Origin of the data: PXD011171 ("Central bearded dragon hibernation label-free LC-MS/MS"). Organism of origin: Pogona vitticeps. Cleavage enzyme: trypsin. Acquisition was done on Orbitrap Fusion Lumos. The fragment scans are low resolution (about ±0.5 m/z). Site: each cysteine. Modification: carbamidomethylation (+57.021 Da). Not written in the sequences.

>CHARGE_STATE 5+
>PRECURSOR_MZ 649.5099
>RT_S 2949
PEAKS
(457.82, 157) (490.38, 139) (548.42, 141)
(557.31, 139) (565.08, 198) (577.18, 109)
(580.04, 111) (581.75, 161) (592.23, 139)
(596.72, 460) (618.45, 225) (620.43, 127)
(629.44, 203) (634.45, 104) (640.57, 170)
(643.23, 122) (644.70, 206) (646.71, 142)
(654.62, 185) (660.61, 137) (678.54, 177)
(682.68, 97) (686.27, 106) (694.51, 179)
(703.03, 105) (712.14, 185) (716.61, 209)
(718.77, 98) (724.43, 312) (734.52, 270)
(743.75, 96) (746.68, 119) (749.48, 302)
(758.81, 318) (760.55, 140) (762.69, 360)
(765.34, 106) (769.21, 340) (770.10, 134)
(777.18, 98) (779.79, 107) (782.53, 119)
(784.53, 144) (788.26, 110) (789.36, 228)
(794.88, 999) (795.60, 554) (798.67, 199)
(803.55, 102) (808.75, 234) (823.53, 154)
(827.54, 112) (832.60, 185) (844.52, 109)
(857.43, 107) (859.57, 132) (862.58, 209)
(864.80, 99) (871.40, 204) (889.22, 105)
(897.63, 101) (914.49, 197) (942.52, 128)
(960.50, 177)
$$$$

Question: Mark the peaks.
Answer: 557.31 [y5], 694.51 [y6 +H], 857.43 [y7 +Y], 914.49 [y8 +G], 798.67 [y15^2+], 724.43 [y20^3+], 762.69 [y21^3+ +D], 794.88 [y22^3+ +P], 634.45 [b6], 749.48 [b7 +D], 889.22 [b17^2+], 844.52 [b8-H2O or b16-H2O^2+], 862.58 [b8 or y16^2+]

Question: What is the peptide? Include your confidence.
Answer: VSSSCLDLPDSTEEKGAPIETLGYHHASSR
Confidence: near certain

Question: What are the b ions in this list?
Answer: b6, b7 and b17.